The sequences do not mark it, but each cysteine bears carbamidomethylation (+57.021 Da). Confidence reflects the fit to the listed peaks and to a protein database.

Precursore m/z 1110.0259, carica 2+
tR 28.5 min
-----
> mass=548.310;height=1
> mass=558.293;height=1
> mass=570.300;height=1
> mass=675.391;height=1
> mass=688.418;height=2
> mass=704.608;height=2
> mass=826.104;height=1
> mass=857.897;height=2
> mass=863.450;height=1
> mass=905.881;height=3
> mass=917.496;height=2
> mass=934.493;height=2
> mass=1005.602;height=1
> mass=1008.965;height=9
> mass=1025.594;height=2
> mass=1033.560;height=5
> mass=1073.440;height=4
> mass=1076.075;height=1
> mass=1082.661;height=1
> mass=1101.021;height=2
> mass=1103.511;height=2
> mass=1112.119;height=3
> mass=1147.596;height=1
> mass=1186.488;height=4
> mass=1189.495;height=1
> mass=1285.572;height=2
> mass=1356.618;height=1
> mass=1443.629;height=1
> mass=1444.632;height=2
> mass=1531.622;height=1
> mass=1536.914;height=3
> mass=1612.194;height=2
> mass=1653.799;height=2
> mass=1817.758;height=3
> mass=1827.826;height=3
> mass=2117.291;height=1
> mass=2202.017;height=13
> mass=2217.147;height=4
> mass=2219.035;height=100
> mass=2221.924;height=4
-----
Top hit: TTPLYLSSAVNYDTNANSCK - good, 90%
Monoisotopic mass: 2218.0212 Da | Precursor mass error: +7.2 ppm | Organism: Phytophthora nicotianae | Neutral mass: 2218.037 Da | Stretches of unproven order: P3-S7, Y12-K20
Interpreted peaks: 558.293: b5-H2O+, 863.450: b8+, 934.493: b9+, 1008.965: y18++, 1033.560: b10+, 1101.021: precursor-H2O++, 1147.596: b11+, 1186.488: y10+, 1285.572: y11+, 1443.629: y13+, 1444.632: y13+ isotope, 2219.035: precursor+

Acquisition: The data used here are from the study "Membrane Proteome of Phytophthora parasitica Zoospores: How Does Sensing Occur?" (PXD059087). The sample was obtained from Phytophthora nicotianae. Conditions of this sample: material: zoospore flagella membrane fraction; time: zoospore stage; medium: V8 liquid medium, then 2% water agar for 7 days, zoospores released in water; extract: membrane-enriched (Mem-PER), SDS-PAGE gel band in-gel tryptic digest. The peptides result from digestion with trypsin. Note that the instrument was timsTOF Pro.